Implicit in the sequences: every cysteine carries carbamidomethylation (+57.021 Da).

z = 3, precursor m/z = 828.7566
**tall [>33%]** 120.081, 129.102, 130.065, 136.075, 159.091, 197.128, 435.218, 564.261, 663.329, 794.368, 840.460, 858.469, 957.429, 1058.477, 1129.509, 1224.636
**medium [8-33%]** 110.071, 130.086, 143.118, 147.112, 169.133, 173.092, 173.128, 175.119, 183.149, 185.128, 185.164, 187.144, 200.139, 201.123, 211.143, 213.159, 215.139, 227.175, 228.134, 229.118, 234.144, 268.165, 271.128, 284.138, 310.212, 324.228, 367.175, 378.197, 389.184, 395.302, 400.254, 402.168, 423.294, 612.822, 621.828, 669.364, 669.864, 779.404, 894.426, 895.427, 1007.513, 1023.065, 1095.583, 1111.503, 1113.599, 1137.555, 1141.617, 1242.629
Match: VPLIGFSGSPWTLATYMVEGGSSK
Match confidence: confident, 99%
Runners-up: nothing close
Mods: none
Chemical formula: C114H174N26O34S
Theoretical neutral mass: 2483.2406 Da
Error: +2.9 ppm
Matched intensity: 68%
Bond coverage: 14 of 23
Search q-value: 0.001
Ions assigned: imm. F 120.081 | y1-18 129.102 | y1-17 130.086 | imm. Y 136.075 | y1 147.112 | imm. W 159.091 | a2 169.133 | int(AT) 173.092 | int(PL-28) 183.149 | int(LA) 185.128 | int(TL-28) 187.144 | b2 197.128 | int(VE-28) 201.123 | int(PL) 211.143 | int(TL) 215.139 | int(LI) 227.175 | int(VE) 229.118 | y2 234.144 | int(PW) 284.138 | b3 310.212 | int(PLI) 324.228 | y4 378.197 | a4 395.302 | b4 423.294 | y5 435.218 | y6 564.261 | y7 663.329 | y8 794.368 | b9-18 840.460 | b9 858.469 | y9 957.429 | y10 1058.477 | y11-18 1111.503 | y11 1129.509 | b12-18 1224.636 | precursor^2 1242.629

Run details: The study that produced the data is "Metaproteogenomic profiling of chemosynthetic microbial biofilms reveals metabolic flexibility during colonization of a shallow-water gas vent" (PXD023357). Sample details: organism: microbial mat metagenome (Epsilon- and Gammaproteobacteria); material: filamentous microbial biofilm; setting: shallow-water marine gas vent, about 3 m depth; extract: total protein, Laemmli buffer and urea, in-gel trypsin digest; method: label-free nanoLC-MS/MS, C18, Q Exactive HF, data-dependent acquisition. Protease used: trypsin.